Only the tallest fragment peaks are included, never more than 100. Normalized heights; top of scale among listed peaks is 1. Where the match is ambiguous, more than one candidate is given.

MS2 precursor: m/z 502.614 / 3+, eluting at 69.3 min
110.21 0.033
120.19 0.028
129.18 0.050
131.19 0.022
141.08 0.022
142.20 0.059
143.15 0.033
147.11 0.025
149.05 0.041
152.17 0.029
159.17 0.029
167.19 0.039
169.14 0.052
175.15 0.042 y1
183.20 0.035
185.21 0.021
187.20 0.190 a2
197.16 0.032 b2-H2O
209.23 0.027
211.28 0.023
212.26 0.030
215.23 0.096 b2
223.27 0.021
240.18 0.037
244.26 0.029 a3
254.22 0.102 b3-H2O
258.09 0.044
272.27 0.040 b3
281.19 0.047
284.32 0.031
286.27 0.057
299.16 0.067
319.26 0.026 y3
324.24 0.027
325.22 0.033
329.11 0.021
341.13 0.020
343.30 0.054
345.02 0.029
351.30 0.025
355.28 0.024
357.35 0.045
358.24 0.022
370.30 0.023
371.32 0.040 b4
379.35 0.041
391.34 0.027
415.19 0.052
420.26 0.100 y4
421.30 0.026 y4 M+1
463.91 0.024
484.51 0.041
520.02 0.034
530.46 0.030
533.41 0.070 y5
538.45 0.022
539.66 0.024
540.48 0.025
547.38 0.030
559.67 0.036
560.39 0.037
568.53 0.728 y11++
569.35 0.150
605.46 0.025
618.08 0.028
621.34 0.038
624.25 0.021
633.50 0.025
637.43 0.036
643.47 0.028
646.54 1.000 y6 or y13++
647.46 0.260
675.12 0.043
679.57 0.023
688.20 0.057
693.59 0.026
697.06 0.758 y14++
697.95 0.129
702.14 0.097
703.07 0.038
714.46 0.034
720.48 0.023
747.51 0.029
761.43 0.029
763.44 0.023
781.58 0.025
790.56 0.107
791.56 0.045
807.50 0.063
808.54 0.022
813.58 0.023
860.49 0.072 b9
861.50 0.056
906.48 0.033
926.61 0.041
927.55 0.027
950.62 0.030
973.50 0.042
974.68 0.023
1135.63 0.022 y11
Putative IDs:
* LTGVPAALDLITSGR with a sodium ion in place of a proton (+21.982 Da); the site is not settled, probability 90%
Protein match: Peroxisomal bifunctional enzyme (EHHADH, Q08426) | Location: 142-156 | Protein's organism: Homo sapiens

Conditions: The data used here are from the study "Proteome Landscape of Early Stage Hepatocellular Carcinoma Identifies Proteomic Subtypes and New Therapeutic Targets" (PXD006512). The sample under study is from Homo sapiens. Proteins were cut into peptides with trypsin. Measured on Orbitrap Fusion (HCD). Expect fragment mass errors of up to 0.5 m/z.